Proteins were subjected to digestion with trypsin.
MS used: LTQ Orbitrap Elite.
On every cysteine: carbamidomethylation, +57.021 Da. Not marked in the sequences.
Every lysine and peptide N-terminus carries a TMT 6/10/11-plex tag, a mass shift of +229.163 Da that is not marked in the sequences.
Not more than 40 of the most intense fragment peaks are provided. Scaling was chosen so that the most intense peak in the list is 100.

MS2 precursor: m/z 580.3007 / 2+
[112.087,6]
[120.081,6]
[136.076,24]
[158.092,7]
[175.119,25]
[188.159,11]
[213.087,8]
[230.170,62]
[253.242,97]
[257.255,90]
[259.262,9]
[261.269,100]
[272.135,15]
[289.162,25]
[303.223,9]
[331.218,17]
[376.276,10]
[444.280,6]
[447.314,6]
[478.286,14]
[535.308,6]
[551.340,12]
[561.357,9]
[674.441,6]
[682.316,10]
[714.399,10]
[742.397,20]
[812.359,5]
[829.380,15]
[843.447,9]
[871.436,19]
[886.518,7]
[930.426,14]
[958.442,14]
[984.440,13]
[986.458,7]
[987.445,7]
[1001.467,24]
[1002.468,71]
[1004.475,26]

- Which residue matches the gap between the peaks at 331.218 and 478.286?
  A difference of 147.068 is observed; it matches phenylalanine (F), residue mass 147.068.

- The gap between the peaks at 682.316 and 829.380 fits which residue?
  Taking the difference yields 147.064, in agreement with phenylalanine (F), residue mass 147.068.

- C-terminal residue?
  The residue is arginine (R).

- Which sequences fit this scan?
  TFTYENR 99%

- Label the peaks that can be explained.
  - 112.087: imm. R-NH3
- 120.081: imm. F
- 136.076: imm. Y
- 158.092: y1-NH3
- 175.119: y1
- 230.170: intact tag
- 272.135: y2-NH3
- 289.162: y2
- 303.223: a1
- 331.218: b1
- 478.286: b2
- 551.340: a3
- 682.316: y5
- 714.399: a4
- 742.397: b4
- 812.359: y6-NH3
- 829.380: y6
- 843.447: a5
- 871.436: b5

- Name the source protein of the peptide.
  Uncharacterized protein (MGAL_10B030373, A0A8B6DR16), residues 50 to 56; number of other genes with the same peptide: 1.

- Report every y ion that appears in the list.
  y1, y2, y5 and y6.

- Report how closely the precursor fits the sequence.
  Referenced to the computed m/z of 580.3009, the error is -0.3 ppm.